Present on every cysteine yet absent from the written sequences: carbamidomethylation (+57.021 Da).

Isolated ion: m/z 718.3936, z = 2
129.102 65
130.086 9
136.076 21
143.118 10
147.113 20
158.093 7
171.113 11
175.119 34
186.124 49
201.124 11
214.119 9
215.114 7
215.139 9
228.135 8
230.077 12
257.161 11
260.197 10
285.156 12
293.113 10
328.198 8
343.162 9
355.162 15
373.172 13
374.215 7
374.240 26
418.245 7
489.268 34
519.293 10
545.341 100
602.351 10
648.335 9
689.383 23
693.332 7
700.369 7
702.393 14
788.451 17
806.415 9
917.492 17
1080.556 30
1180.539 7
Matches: {"VAGKYEVSLN[+0.9840]NIK": "confident"}
Monoisotopic mass: 1434.7718 Da
Error: +0.6 ppm
Explained intensity: 50%
Bond coverage: 11 of 12
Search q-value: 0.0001
Source protein: Fe(3+) ions import ATP-binding protein FbpC (fbpC, Q8RGC8)
Protein positions: 252-264
Residues the ladder does not order: V1-A2
Peak annotations: {"y1-H2O": 129.102, "y1-NH3": 130.086, "Y immonium": 136.076, "a2": 143.118, "y1": 147.113, "b2": 171.113, "b3": 228.135, "internal AGK": 257.161, "y2": 260.197, "internal LN[+0.9840]N": 343.162, "y3": 374.240, "y4": 489.268, "b5": 519.293, "y5": 602.351, "b6": 648.335, "y6": 689.383, "y7": 788.451, "y8": 917.492, "y9": 1080.556}

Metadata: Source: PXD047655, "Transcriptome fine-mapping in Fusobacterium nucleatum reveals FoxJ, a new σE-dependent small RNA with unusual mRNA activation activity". Sample origin: Fusobacterium nucleatum subsp. nucleatum ATCC 23726. Conditions of this sample: strain: ATCC 23726; material: cells; genome: NZ_CP028109.1. Proteolysis was carried out with trypsin. Fragment spectra were generated by HCD and measured on Orbitrap Fusion.